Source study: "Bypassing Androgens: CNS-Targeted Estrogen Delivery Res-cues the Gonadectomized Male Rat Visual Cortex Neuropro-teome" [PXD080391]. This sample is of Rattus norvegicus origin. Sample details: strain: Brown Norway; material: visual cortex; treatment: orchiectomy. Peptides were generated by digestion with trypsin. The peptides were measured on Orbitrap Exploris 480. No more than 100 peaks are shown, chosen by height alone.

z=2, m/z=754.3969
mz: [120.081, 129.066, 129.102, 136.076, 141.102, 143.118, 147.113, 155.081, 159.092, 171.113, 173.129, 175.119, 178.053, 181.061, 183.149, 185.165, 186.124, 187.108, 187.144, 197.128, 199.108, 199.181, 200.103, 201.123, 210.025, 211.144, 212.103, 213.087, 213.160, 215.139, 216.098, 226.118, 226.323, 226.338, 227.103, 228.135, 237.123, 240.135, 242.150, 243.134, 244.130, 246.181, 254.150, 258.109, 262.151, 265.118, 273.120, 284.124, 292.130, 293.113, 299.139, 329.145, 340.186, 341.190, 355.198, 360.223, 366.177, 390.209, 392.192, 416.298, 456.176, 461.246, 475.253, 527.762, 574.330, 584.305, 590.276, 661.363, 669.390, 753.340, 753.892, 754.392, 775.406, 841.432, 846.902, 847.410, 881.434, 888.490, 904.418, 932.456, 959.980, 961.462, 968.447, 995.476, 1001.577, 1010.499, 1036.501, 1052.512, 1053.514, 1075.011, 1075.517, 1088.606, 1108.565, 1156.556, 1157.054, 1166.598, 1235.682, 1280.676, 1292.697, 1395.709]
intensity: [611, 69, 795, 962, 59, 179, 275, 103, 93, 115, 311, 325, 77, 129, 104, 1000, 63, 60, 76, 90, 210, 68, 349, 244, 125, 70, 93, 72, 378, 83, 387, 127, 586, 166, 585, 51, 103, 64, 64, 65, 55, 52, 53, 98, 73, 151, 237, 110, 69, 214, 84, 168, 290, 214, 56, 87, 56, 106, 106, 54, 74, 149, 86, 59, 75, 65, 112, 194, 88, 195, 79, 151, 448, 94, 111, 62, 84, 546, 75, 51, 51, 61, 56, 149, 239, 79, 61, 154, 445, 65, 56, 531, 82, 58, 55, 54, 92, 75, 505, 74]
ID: SQGFSLLNSLAGASR
Match probability: 0.99
Elemental formula: C64H106N20O22
Theoretical neutral mass: 1506.7791 Da
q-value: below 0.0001
Organism: Rattus norvegicus
Observed mass: 1506.779 Da
Order not shown by the fragments: S1-Q2, G12-A13
Fragment annotation:
  120.081 F immonium
  175.119 y1
  200.103 internal-AGA
  216.098 b2
  242.150 internal-LAG
  262.151 y2
  273.120 b3
  292.130 internal-GFS
  390.209 y4
  461.246 y5
  574.330 y6
  661.363 y7
  754.392 precursor(2+)
  775.406 y8
  888.490 y9
  1001.577 y10
  1088.606 y11
  1235.682 y12
  1292.697 y13